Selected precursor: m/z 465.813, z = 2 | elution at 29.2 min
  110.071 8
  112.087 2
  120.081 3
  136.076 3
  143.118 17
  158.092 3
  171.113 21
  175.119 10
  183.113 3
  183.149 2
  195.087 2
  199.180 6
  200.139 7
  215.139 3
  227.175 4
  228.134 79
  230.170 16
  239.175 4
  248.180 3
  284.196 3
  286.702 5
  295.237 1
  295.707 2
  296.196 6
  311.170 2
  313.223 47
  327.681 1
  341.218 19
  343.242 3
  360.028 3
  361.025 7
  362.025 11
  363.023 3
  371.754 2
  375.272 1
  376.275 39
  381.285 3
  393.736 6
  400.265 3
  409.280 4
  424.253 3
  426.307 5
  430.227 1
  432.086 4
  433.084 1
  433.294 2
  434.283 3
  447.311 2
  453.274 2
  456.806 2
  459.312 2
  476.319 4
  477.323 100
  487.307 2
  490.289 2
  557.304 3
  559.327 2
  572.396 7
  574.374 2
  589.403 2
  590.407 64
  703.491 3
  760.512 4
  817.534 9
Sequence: LGGLLTK(+229.16)
Confidence: 0.99
Elemental formula: C40[13C]4H80N9[15N]O11
Monoisotopic mass: 929.6113 Da
Matched intensity: 77%
Cleavages seen: 6 of 6
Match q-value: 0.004
Protein match: Phenylacetate--CoA ligase (DQK91_10110, A0A6P1ZHX6)
Protein positions: 85-91
Residues whose order the peaks leave open: none
Labelled peaks:
mz,ion
477.323,y2
228.134,b3
590.407,y3
313.223,a4
376.275,y1
171.113,b2
341.218,b4
143.118,a2
230.170,cleaved tag
817.534,y6
572.396,y3-H2O
200.139,a3
199.180,internal-LL-CO
760.512,y5
227.175,internal-LL
400.265,y6-H2O++
215.139,internal-LT
343.242,y4-H2O++
703.491,y4
284.196,internal-GLL
371.754,y5-H2O++
459.312,y2-H2O
456.806,precursor-H2O++

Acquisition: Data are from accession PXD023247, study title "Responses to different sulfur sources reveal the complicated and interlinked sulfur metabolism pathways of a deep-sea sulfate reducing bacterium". Sampled organism(s): Oceanidesulfovibrio marinus. Conditions of this sample: run type: fraction series; strain: CS1; material: cells. The proteins underwent trypsin digestion. Run on Q Exactive Plus, fragmented with HCD.